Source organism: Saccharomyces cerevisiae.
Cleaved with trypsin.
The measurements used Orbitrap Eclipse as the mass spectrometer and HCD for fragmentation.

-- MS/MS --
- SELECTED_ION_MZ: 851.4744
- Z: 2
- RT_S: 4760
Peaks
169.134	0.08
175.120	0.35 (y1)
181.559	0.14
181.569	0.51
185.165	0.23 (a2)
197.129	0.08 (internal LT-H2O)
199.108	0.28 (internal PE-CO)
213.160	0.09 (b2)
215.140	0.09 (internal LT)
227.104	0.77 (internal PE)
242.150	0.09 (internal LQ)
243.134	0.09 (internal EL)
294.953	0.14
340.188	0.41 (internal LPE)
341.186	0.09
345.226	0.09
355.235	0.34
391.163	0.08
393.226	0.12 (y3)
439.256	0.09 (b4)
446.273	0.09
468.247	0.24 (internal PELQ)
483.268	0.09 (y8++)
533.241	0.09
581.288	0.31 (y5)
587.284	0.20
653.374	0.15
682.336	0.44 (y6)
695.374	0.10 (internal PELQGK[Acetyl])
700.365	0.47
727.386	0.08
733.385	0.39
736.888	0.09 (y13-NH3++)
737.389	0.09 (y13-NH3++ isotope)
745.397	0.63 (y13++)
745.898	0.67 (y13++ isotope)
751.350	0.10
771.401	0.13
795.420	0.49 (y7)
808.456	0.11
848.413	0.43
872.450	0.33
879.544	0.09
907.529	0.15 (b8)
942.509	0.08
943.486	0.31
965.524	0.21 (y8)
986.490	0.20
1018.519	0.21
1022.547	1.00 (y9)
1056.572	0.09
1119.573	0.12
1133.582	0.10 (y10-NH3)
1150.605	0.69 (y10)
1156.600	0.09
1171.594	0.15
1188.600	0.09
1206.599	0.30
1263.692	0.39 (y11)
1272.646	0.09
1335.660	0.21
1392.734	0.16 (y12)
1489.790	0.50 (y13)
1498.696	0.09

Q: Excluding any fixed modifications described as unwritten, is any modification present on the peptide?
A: Yes, this peptide carries acetylation on K8.

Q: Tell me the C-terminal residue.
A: R, arginine.

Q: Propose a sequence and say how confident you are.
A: VLPELQGK[Acetyl]LTGMAFR
Match confidence: 0.99
Other candidates: none in contention

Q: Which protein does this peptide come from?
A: Glyceraldehyde-3-phosphate dehydrogenase 1 (TDH1, P00360), residues 218 to 232 (shared; other genes: 2).